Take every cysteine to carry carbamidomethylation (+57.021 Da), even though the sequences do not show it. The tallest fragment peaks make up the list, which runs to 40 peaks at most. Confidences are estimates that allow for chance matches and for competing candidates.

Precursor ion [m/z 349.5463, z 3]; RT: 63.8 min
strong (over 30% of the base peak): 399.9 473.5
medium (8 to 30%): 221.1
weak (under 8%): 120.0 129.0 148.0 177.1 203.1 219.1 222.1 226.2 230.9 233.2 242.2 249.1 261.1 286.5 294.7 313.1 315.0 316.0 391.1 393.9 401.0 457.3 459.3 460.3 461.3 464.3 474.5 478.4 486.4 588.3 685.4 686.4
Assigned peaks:
ion	m/z
y4	460.3
y4++	230.9
y5	588.3
y6	685.4
y7++	399.9
y8++	473.5
b2	249.1
a2 or b4-H2O++	221.1
immonium F	120.0
y4 isotope	461.3
y6 isotope	686.4
Candidates, best first:
1. TFLPKLKAE, probability 0.99
Modifications: none
Chemical formula: C50H83N11O13
Share of listed intensity explained: 82%
Cleavages seen: 5 of 8
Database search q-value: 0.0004
Taxon: Schizosaccharomyces pombe
Order not shown by the fragments: L6-E9

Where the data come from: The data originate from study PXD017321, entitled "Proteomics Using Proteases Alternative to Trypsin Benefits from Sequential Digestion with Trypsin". In terms of species, the sample is from Schizosaccharomyces pombe OY26. Spectra were recorded on LTQ Orbitrap Elite using CID fragmentation. The fragment scans are low resolution (about ±0.5 m/z).